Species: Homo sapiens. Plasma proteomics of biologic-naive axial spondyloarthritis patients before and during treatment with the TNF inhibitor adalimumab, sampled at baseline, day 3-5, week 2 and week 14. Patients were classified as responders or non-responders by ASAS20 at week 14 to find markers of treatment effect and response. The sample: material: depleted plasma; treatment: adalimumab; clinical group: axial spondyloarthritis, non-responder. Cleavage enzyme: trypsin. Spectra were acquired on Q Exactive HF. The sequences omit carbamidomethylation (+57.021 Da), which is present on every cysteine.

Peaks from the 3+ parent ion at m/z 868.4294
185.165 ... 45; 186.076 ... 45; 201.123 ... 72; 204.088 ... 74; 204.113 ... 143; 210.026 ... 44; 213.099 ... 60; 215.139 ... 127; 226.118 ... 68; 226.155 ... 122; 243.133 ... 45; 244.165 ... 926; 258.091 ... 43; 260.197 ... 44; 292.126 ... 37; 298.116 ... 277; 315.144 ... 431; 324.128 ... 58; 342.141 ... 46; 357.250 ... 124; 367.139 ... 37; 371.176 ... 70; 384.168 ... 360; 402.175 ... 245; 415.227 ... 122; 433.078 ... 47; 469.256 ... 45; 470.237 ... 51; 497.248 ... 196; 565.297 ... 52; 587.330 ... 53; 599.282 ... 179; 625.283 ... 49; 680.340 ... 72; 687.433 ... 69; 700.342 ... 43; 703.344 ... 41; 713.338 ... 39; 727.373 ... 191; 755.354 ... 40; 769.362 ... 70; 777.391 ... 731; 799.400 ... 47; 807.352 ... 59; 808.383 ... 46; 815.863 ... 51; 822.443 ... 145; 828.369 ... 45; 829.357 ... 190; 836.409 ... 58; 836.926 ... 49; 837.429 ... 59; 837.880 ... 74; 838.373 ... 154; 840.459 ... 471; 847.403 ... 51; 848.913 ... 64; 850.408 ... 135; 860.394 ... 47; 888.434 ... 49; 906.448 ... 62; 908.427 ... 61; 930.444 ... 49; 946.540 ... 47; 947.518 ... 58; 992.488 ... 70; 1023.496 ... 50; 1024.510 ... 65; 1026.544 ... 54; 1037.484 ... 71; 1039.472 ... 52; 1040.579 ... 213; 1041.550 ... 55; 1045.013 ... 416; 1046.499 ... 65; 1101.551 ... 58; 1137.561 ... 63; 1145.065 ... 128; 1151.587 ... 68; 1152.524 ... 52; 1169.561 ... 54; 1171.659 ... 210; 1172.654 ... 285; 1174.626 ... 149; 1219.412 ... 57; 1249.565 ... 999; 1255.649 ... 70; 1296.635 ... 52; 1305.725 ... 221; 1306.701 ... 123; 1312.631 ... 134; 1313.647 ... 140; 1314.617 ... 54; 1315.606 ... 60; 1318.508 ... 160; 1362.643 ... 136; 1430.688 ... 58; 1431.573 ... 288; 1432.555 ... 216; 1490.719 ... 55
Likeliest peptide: WQSIPLCVEKIPCSQPPQIEHG
Confidence: 99%
Mods: only the fixed ones | Monoisotopic mass: 2602.2672 Da | Explained intensity: 38% | Bond coverage: 12 of 21 | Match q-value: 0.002 | Species: Homo sapiens | Peptide ends: one end was not made by the enzyme | Order not fixed by the main ion series: W1-Q2, P5-E9, S14-Q15, P17-I19, H21-G22
Labelled peaks: y_2 at 213.099, b_2-NH3 at 298.116, b_2 at 315.144, y_3-H2O at 324.128, y_3 at 342.141, internal PLC at 371.176, b_3-H2O at 384.168, b_3 at 402.175, b_4-H2O at 497.248, internal PPQIE at 565.297, internal PLCVE at 599.282, y_11(2+) at 625.283, y_6 at 680.340, y_7 at 777.391, y_8-NH3 at 888.434, y_9 at 992.488, y_18(2+) at 1045.013, y_19(2+) at 1101.551, y_20(2+) at 1145.065, y_10 at 1152.524, y_11 at 1249.565, y_12 at 1362.643, y_13 at 1490.719